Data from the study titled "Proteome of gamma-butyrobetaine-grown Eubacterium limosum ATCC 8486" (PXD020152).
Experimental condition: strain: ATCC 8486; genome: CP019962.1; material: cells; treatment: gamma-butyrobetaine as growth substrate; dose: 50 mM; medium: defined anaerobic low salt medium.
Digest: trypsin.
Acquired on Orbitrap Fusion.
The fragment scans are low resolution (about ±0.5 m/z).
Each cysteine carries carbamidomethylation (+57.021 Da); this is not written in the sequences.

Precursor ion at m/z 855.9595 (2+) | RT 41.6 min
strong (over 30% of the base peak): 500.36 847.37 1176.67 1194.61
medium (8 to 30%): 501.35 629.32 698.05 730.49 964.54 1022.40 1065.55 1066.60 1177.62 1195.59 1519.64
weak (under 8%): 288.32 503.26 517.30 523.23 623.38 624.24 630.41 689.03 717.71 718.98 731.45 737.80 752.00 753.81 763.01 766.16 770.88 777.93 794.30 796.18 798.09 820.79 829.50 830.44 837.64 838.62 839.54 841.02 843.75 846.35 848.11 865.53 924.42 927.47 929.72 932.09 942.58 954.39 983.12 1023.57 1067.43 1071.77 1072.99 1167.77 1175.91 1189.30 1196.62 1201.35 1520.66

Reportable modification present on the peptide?
No, none to report.

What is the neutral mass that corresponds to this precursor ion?
From (m/z − 1.00728) × 2 we get 1709.904 Da.

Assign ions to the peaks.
{"288.32": "y2", "500.36": "y4", "501.35": "y4 M+1", "623.38": "b6-NH3", "624.24": "b6-NH3 M+1", "629.32": "y5", "630.41": "y5 M+1", "698.05": "y12^2", "730.49": "y6", "731.45": "y6 M+1", "829.50": "y7", "830.44": "y7 M+1", "847.37": "precursor-H2O^2", "865.53": "b8-NH3", "942.58": "y8", "964.54": "b9-NH3", "1071.77": "y9", "1167.77": "y10-NH3"}

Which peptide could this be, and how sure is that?
* CGVPLIEIVTEPDIR 0.99

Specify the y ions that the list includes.
y2, y4, y5, y6, y7, y8, y9 and y12.